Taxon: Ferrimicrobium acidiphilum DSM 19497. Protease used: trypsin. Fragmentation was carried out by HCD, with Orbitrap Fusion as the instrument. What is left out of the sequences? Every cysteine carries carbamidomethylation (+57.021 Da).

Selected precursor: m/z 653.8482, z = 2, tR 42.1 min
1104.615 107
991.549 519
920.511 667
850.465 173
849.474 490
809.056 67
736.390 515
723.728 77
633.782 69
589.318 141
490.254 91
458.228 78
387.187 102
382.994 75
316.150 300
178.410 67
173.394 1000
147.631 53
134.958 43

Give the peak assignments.
316.150,b3
387.187,b4
458.228,b5
490.254,y4
589.318,y5
736.390,y6
849.474,y7
920.511,y8
991.549,y9
1104.615,y10

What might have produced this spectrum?
SDLAALFVDDLK - 99%

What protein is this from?
Glutamate decarboxylase (gadB, A0A0D8FW59), residues 431 to 442.

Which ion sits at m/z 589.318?
m/z 589.318 is y5: the last 5 residues (VDDLK), charge 1+.